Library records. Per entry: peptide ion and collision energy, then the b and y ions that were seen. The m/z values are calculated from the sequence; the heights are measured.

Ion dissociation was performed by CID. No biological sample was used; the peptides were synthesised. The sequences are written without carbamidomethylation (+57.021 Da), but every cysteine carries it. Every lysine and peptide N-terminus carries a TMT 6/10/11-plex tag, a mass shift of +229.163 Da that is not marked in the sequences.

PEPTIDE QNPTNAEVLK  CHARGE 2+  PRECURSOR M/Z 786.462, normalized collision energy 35
358.229 44 b1
376.276 66 y1
472.272 73 b2
489.360 39 y2
550.829 3 y8^2
569.324 4 b3
588.428 44 y3
607.851 6 y9^2
670.372 13 b4
717.471 24 y4
855.452 21 b6
902.551 15 y6
984.495 42 b7
1003.599 13 y7
1083.563 42 b8
1100.651 100 y8
1196.647 52 b9
1214.694 55 y9

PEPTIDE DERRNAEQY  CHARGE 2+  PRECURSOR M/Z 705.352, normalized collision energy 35
310.140 2 y2
345.197 26 b1
393.725 1 b4^2
450.746 3 b5^2
468.736 12 y7^2
474.240 22 b2
486.265 3 b6^2
510.219 1 y4
533.257 100 y8^2
550.786 12 b7^2
614.815 34 b8^2
624.262 47 y5
630.341 4 b3
780.363 3 y6
786.442 3 b4
936.465 19 y7
1065.507 20 y8
1100.565 1 b7

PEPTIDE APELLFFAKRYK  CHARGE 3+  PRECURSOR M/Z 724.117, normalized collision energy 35
301.207 11 b1
376.276 4 y1
527.303 6 b3
539.339 4 y2
562.371 2 y5^2
635.905 2 y6^2
640.387 4 b4
695.440 3 y3
709.440 5 y7^2
738.455 1 b9^2
753.471 3 b5
765.982 2 y8^2
816.505 5 b10^2
822.524 17 y9^2
887.045 3 y10^2
898.037 2 b11^2
900.539 2 b6
935.571 100 y11^2
1047.608 1 b7
1052.698 1 y4
1123.735 1 y5
1270.804 1 y6

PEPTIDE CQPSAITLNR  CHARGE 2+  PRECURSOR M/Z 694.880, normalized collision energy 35
289.162 3 y2
387.727 1 y7^2
390.201 44 b1
402.246 5 y3
503.294 16 y4
518.259 67 b2
615.312 4 b3
616.378 8 y5
687.415 4 y6
702.344 7 b4
773.381 26 b5
774.447 11 y7
871.500 100 y8
886.465 43 b6
987.513 19 b7
999.558 34 y9
1100.597 12 b8
1214.640 24 b9